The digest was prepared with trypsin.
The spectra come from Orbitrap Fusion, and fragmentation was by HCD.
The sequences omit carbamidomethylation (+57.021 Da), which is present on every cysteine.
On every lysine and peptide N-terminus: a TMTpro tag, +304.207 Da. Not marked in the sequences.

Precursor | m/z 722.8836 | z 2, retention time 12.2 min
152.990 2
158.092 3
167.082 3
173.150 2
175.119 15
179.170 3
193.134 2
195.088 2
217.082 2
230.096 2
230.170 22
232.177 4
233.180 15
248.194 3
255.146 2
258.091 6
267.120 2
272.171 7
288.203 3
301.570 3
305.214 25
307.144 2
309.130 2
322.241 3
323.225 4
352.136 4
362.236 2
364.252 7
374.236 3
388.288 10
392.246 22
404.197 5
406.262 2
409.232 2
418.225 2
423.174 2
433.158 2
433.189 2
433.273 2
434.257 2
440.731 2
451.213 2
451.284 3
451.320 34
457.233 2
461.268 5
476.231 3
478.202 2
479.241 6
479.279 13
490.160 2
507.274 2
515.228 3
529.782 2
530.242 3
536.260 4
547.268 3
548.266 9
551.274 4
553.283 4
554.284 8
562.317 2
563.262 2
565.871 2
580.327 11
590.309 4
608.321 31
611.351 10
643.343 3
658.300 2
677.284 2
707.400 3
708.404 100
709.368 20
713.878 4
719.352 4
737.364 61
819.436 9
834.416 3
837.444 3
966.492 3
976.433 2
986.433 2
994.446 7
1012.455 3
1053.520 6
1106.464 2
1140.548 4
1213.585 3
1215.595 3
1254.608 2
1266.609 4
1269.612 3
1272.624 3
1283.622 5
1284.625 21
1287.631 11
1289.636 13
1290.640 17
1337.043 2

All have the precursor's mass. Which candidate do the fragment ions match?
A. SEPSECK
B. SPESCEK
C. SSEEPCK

C. Totals of matched b and y ions: 6 for A, 4 for B and 12 for C.

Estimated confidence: 99%
Explained peaks: 451.32 (y1) | 611.35 (y2) | 708.40 (y3) | 837.44 (y4) | 966.49 (y5) | 1053.52 (y6) | 392.25 (b1) | 479.28 (b2) | 608.32 (b3) | 737.36 (b4) | 834.42 (b5) | 994.45 (b6) | 819.44 (y4-H2O) | 461.27 (b2-H2O) | 590.31 (b3-H2O) | 719.35 (b4-H2O) | 976.43 (b6-H2O) | 364.25 (a1) | 451.28 (a2) | 580.33 (a3) | 709.37 (a4) | 713.88 (precursor-H2O++) | 217.08 (SE internal) | 230.10 (PC-CO internal) | 258.09 (PC internal) | 305.21 (whole tag)